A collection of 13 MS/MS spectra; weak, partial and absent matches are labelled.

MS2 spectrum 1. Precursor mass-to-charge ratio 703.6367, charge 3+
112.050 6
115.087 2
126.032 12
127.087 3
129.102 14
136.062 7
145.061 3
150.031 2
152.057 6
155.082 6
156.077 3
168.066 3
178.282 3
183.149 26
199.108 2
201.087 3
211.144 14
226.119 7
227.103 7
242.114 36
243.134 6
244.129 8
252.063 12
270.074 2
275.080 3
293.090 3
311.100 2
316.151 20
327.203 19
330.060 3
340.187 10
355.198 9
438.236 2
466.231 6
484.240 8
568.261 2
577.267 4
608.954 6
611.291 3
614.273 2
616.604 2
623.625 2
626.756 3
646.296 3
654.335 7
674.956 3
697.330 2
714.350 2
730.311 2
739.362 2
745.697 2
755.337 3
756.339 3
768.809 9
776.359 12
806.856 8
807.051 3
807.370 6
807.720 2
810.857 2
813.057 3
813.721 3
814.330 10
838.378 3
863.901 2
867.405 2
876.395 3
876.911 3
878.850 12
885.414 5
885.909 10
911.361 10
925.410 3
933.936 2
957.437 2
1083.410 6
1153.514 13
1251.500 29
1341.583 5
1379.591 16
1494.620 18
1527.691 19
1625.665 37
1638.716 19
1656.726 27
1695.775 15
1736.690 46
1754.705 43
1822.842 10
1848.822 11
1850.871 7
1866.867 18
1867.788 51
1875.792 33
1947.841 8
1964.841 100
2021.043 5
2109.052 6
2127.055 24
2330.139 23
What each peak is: 316.151 y3 +PEA | 911.361 y8 | 1083.410 y10 +GD | 1251.500 y12 +PA | 1379.591 y13 +K | 1494.620 y14 +D | 1625.665 y15 +M | 1754.705 y16 +E | 1867.788 y17 +L | 1964.841 y18 +P | 145.061 b2 +SG | 242.114 b3 +P | 355.198 b4 +L | 484.240 b5 +E | 730.311 b7 +MD | 201.087 y2-H2O | 1153.514 y12-H3PO4 | 577.267 y12-H3PO4(2+) | 1527.691 y15-H3PO4 | 1656.726 y16-H3PO4 | 1736.690 y16-H2O | 885.414 y17-H3PO4(2+) | 1866.867 y18-H3PO4 | 933.936 y18-H3PO4(2+) | 466.231 b5-H2O | 1695.775 b17-H3PO4 | 327.203 a4 | 127.087 internal GP-CO | 155.082 internal GP | 183.149 internal PL-CO | 199.108 internal PE-CO | 211.144 internal PL | 226.119 internal PAG | 227.103 internal PE | 243.134 internal LE | 244.129 internal DK | 340.187 internal PLE | 714.350 internal PLEMDK | 885.909 y17-H3PO4(2+) 13C
Proposed peptide: SGPLEMDKPAGDGNRTS(ph)PEA
Est. probability: 85%
Next best: SGPLEMDKPAGDGNRT(ph)SPEA (prob. 10%)
The fragments leave the site open.
Precursor mass error: +0.1 ppm; Intensity explained: 65%; Cleavages seen: 10 of 19; Protein: Mid2 domain-containing protein (A0A913YNY1); Precursor neutral mass: 2107.888 Da; Residues the ladder does not order: S1-G2, P9-A10, G11-D12, G13-S17, P18-A20

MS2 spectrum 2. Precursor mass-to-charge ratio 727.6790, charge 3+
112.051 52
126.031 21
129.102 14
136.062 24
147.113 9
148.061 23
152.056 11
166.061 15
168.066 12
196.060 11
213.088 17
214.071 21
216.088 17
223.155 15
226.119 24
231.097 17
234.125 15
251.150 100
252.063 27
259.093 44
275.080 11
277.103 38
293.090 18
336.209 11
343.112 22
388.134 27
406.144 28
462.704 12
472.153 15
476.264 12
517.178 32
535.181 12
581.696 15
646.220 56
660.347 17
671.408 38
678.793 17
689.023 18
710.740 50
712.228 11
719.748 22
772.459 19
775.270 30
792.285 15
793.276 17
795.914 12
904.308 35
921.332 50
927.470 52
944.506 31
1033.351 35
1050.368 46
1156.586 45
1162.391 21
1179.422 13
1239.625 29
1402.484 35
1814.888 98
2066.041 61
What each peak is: 147.113 y1 +K | 671.408 y6 | 336.209 y6(2+) | 772.459 y7 +T | 944.506 y9 +GD | 1156.586 y11 +PD | 251.150 b2 +LH | 476.264 b4 +PQ | 660.347 b6 +PS | 129.102 y1-H2O | 1239.625 y12-H3PO4 | 927.470 b9-H3PO4 | 223.155 a2
Proposed peptide: LHPQPSPST(ph)PDGDTPTQVVK
Est. probability: 50%
Next best: LHPQPSPS(ph)TPDGDTPTQVVK (prob. 35%); LHPQPS(ph)PSTPDGDTPTQVVK (prob. 10%)
The fragments leave the site open.
Protein: C3H1-type domain-containing protein (A0A913XLN1); Precursor neutral mass: 2180.015 Da

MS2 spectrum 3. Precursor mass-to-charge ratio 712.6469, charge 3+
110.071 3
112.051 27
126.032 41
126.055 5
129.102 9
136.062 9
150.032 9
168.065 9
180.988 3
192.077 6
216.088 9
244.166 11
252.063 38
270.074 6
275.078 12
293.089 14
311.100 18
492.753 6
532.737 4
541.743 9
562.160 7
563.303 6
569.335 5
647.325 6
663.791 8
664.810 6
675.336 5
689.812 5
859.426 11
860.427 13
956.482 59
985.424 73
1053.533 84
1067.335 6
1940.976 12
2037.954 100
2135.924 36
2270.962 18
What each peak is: 675.336 y7 | 859.426 y9 +PS | 956.482 y10 +P | 1053.533 y11 +P | 689.812 y14(2+) +S(ph)GT | 563.303 b5-H3PO4 | 985.424 b9-H3PO4 | 541.743 b10-H3PO4(2+) | 2135.924 precursor | 110.071 imm H
Proposed peptide: S(ph)HVRTPS(ph)GTPPPSGSSTPAR
Est. probability: 30%
Next best: S(ph)HVRTPSGT(ph)PPPSGSSTPAR (prob. 25%); S(ph)HVRT(ph)PSGTPPPSGSSTPAR (prob. 15%); SHVRT(ph)PS(ph)GTPPPSGSSTPAR (prob. 10%)
The fragments leave the site open.
Precursor neutral mass: 2134.919 Da

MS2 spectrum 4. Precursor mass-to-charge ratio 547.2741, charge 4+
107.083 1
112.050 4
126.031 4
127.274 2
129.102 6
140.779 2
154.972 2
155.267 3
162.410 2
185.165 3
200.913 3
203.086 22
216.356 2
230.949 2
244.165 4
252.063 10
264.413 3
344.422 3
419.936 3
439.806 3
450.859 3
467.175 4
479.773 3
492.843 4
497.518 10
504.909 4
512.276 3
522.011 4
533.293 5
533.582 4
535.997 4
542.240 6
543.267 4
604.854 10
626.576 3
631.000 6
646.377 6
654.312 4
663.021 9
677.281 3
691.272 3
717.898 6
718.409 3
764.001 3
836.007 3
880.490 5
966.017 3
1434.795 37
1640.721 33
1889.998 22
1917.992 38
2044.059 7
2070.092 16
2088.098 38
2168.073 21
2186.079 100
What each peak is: 244.165 y2 +PK | 533.293 y5 +STT | 646.377 y6 +L | 880.490 y8 +PH | 604.854 y11(2+) +SKI | 1434.795 y13 +PE | 717.898 y13(2+) | 522.011 y18(4+) | 129.102 y1-H2O | 1889.998 y17-H3PO4 | 654.312 b6-H3PO4 | 2186.079 precursor
Proposed peptide: TPS(ph)KEEPESKIPHLSTTPK
Est. probability: 60%
Next best: T(ph)PSKEEPESKIPHLSTTPK (prob. 30%)
The fragments leave the site open.
Precursor neutral mass: 2185.067 Da

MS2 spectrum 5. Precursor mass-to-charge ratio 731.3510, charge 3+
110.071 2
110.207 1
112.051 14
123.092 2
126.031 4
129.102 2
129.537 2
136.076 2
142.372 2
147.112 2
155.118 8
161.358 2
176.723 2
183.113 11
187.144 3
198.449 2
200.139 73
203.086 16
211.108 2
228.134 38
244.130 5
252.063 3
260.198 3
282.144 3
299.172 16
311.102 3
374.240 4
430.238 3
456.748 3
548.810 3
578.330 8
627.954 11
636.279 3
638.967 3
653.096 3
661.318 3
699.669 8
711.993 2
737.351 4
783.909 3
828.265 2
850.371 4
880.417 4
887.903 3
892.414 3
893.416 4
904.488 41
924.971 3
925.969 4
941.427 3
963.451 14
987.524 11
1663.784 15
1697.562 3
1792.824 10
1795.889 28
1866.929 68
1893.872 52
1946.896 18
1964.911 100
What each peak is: 147.112 y1 +K | 260.198 y2 +I | 374.240 y3 +N | 578.330 y5 +GF | 904.488 y8 +PTQ | 661.318 y11(2+) +HVT(ph) | 1663.784 y14 +DVQ | 1792.824 y15 +E | 1893.872 y16 +T | 1964.911 y17 +A | 228.134 b2 +NL | 299.172 b3 +A | 129.102 y1-H2O | 987.524 y9-H3PO4 | 887.903 y15-H2O(2+) | 1795.889 y16-H3PO4 | 1866.929 y17-H3PO4 | 1946.896 y17-H2O | 211.108 b2-NH3 | 282.144 b3-NH3 | 200.139 a2 | 110.071 imm H
Proposed peptide: NLATEDVQHVT(ph)PTQGFNIK
Est. probability: 99%
Next best: none found
Precursor mass error: +0.0 ppm; Intensity explained: 74%; Cleavages seen: 10 of 18; Protein: ADP-ribosylation factor-like protein 3 (A0A913XRD7); Precursor neutral mass: 2191.031 Da; Residues the ladder does not order: N1-L2, D6-Q8, H9-T11, P12-Q14, G15-F16

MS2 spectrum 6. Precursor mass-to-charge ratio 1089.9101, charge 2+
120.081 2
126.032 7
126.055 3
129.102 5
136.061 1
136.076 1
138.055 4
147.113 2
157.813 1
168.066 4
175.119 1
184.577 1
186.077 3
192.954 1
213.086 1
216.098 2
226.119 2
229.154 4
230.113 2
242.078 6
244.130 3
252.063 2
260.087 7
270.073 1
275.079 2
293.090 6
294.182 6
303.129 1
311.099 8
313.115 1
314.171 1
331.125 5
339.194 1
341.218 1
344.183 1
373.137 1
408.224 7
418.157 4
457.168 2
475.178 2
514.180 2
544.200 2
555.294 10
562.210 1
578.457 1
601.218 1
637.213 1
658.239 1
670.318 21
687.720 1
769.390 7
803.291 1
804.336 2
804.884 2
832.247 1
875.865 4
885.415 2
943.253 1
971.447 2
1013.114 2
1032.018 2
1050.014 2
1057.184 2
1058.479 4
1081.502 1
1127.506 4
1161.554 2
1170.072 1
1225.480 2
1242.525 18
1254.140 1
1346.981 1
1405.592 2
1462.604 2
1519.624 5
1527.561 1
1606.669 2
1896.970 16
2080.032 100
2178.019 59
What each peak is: 147.113 y1 +K | 294.182 y2 +F | 408.224 y3 +N | 555.294 y4 +F | 670.318 y5 +D | 769.390 y6 +V | 971.447 y8 +SD | 1058.479 y9 +S | 1225.480 y10 +S(ph) | 260.087 b3 +DSG | 331.125 b4 +A | 418.157 b5 +S | 475.178 b6 +G | 562.210 b7 +S | 129.102 y1-H2O | 1127.506 y10-H3PO4 | 1242.525 y11-H3PO4 | 1405.592 y12-H3PO4 | 1462.604 y13-H3PO4 | 1519.624 y14-H3PO4 | 1606.669 y15-H3PO4 | 875.865 y17-H3PO4(2+) | 242.078 b3-H2O | 313.115 b4-H2O | 457.168 b6-H2O | 544.200 b7-H2O | 601.218 b8-H2O | 658.239 b9-H2O | 303.129 a4 | 216.098 internal SGA | 120.081 imm F | 136.076 imm Y
Proposed peptide: DSGASGSGGYDS(ph)SSDVDFNFK
Est. probability: 95%
Next best: none found
Precursor mass error: -0.3 ppm; Intensity explained: 34%; Cleavages seen: 14 of 20; Precursor neutral mass: 2177.806 Da; Residues the ladder does not order: D1-G3, G8-D11, S14-D15

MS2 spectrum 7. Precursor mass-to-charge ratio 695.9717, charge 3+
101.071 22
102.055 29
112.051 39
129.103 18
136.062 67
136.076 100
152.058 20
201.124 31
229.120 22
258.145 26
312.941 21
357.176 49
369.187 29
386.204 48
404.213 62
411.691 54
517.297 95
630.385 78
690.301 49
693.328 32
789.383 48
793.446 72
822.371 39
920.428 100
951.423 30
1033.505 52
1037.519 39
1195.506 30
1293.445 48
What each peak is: 404.213 y3 +EQK | 517.297 y4 +I | 630.385 y5 +L | 793.446 y6 +Y | 1037.519 y8 +DE | 369.187 b3 +(pyro)-QRT | 1293.445 b11 | 129.103 y1-H2O | 258.145 y2-NH3 | 386.204 y3-H2O | 693.328 b7-H3PO4 | 822.371 b8-H3PO4 | 411.691 b8-H3PO4(2+) | 951.423 b9-H3PO4 | 690.301 precursor-NH3(3+) | 101.071 imm Q | 102.055 imm E | 136.076 imm Y
Proposed peptide: (pyro)-QRTPS(ph)TGEEDEYLIEQK
Est. probability: 65%
Next best: (pyro)-QRTPST(ph)GEEDEYLIEQK (prob. 25%)
The fragments leave the site open.
Protein: Coiled-coil domain-containing protein 93 (A0A913Y9I0); Precursor neutral mass: 2084.893 Da

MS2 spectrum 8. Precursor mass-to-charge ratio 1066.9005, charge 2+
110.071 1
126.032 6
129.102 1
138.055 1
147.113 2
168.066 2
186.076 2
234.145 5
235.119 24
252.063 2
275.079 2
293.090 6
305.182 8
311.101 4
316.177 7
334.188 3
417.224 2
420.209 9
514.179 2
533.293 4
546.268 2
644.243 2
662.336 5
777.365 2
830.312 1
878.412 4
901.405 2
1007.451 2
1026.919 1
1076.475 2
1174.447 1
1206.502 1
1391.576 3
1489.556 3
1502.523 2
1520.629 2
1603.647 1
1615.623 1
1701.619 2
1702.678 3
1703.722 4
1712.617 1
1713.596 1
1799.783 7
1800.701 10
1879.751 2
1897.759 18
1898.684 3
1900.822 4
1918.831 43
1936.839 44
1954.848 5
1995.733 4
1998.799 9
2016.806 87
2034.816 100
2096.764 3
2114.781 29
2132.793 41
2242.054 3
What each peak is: 147.113 y1 +K | 234.145 y2 +S | 305.182 y3 +A | 420.209 y4 +D | 533.293 y5 +I | 662.336 y6 +E | 777.365 y7 +D | 878.412 y8 +T | 1007.451 y9 +E | 1174.447 y10 +S(ph) | 1489.556 y13 +GEE | 1898.684 y16 +VT(ph)E | 1995.733 y17 +P | 235.119 b2 +HP | 334.188 b3 +V | 644.243 b5 +T(ph)E | 830.312 b7 +GE | 1713.596 b14 | 129.102 y1-H2O | 1076.475 y10-H3PO4 | 1391.576 y13-H3PO4 | 1520.629 y14-H3PO4 | 1800.701 y16-H3PO4 | 1897.759 y17-H3PO4 | 316.177 b3-H2O | 417.224 b4-H3PO4 | 546.268 b5-H3PO4 | 1502.523 b13-H3PO4 | 1615.623 b14-H3PO4 | 2132.793 precursor | 110.071 imm H
Proposed peptide: HPVT(ph)EGEES(ph)ETDEIDASK
Est. probability: 99%
Next best: none found
Precursor mass error: -0.3 ppm; Intensity explained: 32%; Cleavages seen: 15 of 17; Protein: non-specific serine/threonine protein kinase (A0A913YCT5); Precursor neutral mass: 2131.786 Da; Residues the ladder does not order: T4-E5, G6-E7

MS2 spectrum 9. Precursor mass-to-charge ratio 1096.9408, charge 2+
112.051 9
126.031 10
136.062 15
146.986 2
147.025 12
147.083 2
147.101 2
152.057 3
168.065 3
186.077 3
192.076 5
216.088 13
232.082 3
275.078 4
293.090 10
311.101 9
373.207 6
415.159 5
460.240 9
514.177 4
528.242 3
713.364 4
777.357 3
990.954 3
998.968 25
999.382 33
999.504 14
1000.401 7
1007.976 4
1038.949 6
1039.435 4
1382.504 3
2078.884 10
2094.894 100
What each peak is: 373.207 y3 +PEK | 460.240 y4 +S | 415.159 b4 | 528.242 b5 +I | 713.364 b7 +GK
Proposed peptide: ANNDIGKSQES(ph)INS(ph)DSPEK
Est. probability: 30%
Next best: ANNDIGKS(ph)QESINS(ph)DSPEK (prob. 30%); ANNDIGKS(ph)QES(ph)INSDSPEK (prob. 20%)
The fragments leave the site open.
Precursor neutral mass: 2191.867 Da

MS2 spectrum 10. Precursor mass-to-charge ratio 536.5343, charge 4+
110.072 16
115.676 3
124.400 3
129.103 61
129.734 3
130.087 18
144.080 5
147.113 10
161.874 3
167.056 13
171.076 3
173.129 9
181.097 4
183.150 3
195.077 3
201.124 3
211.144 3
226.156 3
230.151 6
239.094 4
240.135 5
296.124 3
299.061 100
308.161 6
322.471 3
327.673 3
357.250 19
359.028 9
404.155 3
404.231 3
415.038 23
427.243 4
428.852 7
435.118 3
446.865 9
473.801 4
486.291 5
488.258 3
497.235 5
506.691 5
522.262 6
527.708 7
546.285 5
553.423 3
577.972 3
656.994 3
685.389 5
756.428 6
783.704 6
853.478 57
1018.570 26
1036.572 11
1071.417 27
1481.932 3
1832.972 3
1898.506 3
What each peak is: 147.113 y1 +K | 357.250 y3 +PL | 486.291 y4 +E | 685.389 y6 +AQ | 756.428 y7 +A | 853.478 y8 +P | 427.243 y8(2+) | 577.972 y15(3+) | 129.103 y1-H2O | 130.087 y1-NH3 | 195.077 b2-NH3 | 296.124 b3-NH3 | 240.135 internal PAA | 497.235 internal PAAQE
Proposed peptide: NPTVTKES(ph)PKKPAAQEPLK
Est. probability: 80%
Next best: NPTVT(ph)KESPKKPAAQEPLK (prob. 5%)
The fragments leave the site open.
Protein: Nuclear pore complex protein Nup153 (A0A913YFR3); Precursor neutral mass: 2142.108 Da

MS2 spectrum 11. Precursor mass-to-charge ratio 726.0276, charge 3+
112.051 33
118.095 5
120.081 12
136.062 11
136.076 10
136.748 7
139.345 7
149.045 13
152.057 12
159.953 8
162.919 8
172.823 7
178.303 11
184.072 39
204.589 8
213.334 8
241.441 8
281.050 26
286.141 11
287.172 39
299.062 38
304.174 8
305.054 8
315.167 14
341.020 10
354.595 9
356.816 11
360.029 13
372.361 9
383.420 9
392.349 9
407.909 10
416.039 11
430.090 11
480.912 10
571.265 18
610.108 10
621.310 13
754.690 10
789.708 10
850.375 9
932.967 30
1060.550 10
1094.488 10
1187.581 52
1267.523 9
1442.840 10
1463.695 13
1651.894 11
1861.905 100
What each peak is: 1187.581 y10 | 1463.695 y12 +FE | 1861.905 y16 | 315.167 b4 | 184.072 b3-H2O | 287.172 a4 | 286.141 internal PST | 120.081 imm F
Proposed peptide: GSGLPSTIFEPLSTQLHS(ph)PK
Est. probability: 55%
Next best: none found
Precursor neutral mass: 2175.061 Da

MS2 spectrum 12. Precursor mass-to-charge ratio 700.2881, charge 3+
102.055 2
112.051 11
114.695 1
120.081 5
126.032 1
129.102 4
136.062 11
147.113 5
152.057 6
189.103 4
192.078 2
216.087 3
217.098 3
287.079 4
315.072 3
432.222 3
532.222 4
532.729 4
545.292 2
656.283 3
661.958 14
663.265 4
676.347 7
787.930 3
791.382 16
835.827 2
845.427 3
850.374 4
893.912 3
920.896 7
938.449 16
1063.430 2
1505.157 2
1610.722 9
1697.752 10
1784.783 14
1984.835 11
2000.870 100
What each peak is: 147.113 y1 +K | 676.347 y6 | 791.382 y7 +D | 938.449 y8 +F | 1610.722 y14 | 1697.752 y15 +S | 1784.783 y16 +S | 315.072 b2 +S(ph)F | 129.102 y1-H2O | 217.098 b2-H3PO4 | 1063.430 b10-H3PO4 | 532.222 b10-H3PO4(2+) | 663.265 b12-H3PO4(2+) | 835.827 b15-H3PO4(2+) | 287.079 a2 | 102.055 imm E | 120.081 imm F
Proposed peptide: S(ph)FSSGDKENEFDSEEALK
Est. probability: 90%
Next best: none found
Precursor mass error: +0.4 ppm; Intensity explained: 36%; Cleavages seen: 7 of 17; Precursor neutral mass: 2097.842 Da; Residues the ladder does not order: S1-F2, G5-E10, S13-L17

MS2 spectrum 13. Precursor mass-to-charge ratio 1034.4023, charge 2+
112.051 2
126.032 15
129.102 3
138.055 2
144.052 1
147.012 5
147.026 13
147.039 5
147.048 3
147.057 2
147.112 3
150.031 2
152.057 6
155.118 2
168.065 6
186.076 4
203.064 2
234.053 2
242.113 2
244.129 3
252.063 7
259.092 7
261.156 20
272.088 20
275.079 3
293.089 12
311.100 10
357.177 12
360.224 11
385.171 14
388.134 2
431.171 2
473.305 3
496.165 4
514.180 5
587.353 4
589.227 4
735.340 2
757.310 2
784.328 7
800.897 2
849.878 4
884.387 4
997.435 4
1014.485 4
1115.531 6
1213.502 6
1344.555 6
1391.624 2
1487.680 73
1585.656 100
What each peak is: 147.112 y1 +K | 261.156 y2 +N | 360.224 y3 +V | 473.305 y4 +I | 587.353 y5 +N | 997.435 y8 +S(ph)NE | 1213.502 y10 +TD | 1344.555 y11 +M | 1585.656 y14 +PGS | 849.878 y15(2+) +L | 203.064 b2 +SD | 129.102 y1-H2O | 244.129 y2-NH3 | 1014.485 y9-H3PO4 | 1115.531 y10-H3PO4 | 1487.680 y14-H3PO4 | 784.328 y14-H2O(2+) | 800.897 y15-H3PO4(2+) | 884.387 y16-H3PO4(2+) | 272.088 b3-H3PO4 | 385.171 b4-H3PO4 | 757.310 b8-H3PO4 | 242.113 internal PGS | 357.177 internal ENI | 589.227 internal PGSMTD
Proposed peptide: SDS(ph)LPGSMTDS(ph)NENIVNK
Est. probability: 85%
Next best: S(ph)DSLPGSMTDS(ph)NENIVNK (prob. 15%)
The fragments leave the site open.
Precursor mass error: -0.2 ppm; Intensity explained: 72%; Cleavages seen: 11 of 17; Protein: SH3 domain-containing protein (A0A913XVW7); Precursor neutral mass: 2066.790 Da; Residues the ladder does not order: S1-D2, P5-S7, T9-D10, S11-E13

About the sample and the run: Sample source (organism): Exaiptasia diaphana. Protease for the digest: trypsin. These are deconvoluted peaks, so an ion of higher charge, the precursor included, can appear at its 1+ m/z.